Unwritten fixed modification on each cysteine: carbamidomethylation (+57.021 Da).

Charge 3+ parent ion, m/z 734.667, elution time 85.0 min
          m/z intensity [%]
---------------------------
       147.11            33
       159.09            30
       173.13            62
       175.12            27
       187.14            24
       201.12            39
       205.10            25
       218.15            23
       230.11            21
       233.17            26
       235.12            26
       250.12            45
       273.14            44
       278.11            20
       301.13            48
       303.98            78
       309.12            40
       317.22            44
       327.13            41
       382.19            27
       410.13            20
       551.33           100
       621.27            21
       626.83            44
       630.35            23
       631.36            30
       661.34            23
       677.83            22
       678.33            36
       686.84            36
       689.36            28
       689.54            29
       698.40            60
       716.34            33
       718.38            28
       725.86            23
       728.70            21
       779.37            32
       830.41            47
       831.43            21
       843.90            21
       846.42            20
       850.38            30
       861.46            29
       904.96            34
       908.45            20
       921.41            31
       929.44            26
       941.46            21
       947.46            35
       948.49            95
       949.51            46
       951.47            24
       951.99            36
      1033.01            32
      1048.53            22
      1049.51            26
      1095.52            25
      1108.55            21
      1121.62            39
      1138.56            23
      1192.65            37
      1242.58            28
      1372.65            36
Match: ESQGNESDLFM(ox)SYFPHGLK 99%
Calculated monoisotopic mass: 2200.9735 Da; Backbone bonds with an ion: 8 of 18; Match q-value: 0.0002; Protein: Macrophage-capping protein (CAPG, Q865V6); Position in protein: 97-115; Taxon: Bos taurus; Precursor neutral mass: 2200.979 Da; Stretches of unproven order: E1-E6, S7-F10, P15-H16, G17-L18
Annotation:
| m/z | ion |
|---|---|
| 147.11 | y1 |
| 317.22 | y3 |
| 327.13 | b3-18 |
| 382.19 | internal-FPH |
| 551.33 | y5 |
| 698.40 | y6 |
| 779.37 | y13(2+) |
| 861.46 | y7 |
| 948.49 | y8 |
| 1095.52 | y9 |

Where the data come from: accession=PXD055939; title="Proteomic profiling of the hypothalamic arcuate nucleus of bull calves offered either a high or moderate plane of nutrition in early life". Sample organism: Bos taurus. Digestion enzyme: trypsin. Acquisition: HCD on Q Exactive HF.